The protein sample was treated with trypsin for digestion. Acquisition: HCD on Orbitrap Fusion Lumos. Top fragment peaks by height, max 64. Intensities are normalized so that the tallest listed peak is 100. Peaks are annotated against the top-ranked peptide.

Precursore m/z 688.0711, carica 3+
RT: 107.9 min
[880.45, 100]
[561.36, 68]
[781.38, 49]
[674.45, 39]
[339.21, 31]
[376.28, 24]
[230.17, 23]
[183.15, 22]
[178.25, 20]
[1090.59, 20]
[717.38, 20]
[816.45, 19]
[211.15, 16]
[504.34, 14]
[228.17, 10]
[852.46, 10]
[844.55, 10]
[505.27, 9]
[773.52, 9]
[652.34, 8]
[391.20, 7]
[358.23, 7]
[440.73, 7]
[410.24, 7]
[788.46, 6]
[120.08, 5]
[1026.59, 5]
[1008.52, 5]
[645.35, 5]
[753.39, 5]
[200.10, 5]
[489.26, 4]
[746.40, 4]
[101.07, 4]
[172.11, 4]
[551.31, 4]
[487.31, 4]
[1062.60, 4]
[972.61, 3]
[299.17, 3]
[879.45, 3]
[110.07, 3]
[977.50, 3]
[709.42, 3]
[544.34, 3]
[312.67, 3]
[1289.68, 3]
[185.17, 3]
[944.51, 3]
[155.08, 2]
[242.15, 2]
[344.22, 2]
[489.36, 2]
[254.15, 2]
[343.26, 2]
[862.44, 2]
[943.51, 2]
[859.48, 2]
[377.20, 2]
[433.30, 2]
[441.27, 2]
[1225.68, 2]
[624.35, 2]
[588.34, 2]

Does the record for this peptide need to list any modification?
Yes; a TMT 6/10/11-plex tag on the N-terminus, oxidation on M2 and a TMT 6/10/11-plex tag on K14.

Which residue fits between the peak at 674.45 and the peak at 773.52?
The observed gap, 99.07, agrees with the residue mass of valine (V), 99.07.

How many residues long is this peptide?
It contains 14 residues.

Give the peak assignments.
376.28 -> y1; 504.34 -> y2; 561.36 -> y3; 674.45 -> y4; 773.52 -> y5; 844.55 -> y6; 972.61 -> y7; 358.23 -> b1; 505.27 -> b2; 652.34 -> b3; 781.38 -> b4; 880.45 -> b5; 977.50 -> b6; 1090.59 -> b7; 1289.68 -> b9; 487.31 -> y2-NH3; 544.34 -> y3-NH3; 441.27 -> b2-CH4SO; 588.34 -> b3-CH4SO; 717.38 -> b4-CH4SO; 816.45 -> b5-CH4SO; 862.44 -> b5-H2O; 1026.59 -> b7-CH4SO; 1225.68 -> b9-CH4SO; 624.35 -> a3; 753.39 -> a4; 852.46 -> a5; 1062.60 -> a7; 172.11 -> QA-CO internal; 183.15 -> PI-CO internal; 200.10 -> QA internal; 211.15 -> PI internal; 242.15 -> IQ internal; 299.17 -> QAV internal; 339.21 -> PIQ internal; 410.24 -> PIQA internal; 101.07 -> imm(Q); 120.08 -> imm(F); 230.17 -> whole tag

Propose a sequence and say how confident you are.
[TMT6plex]-QM[Oxidation]FEVPIQAVIGQK[TMT6plex] [0.99]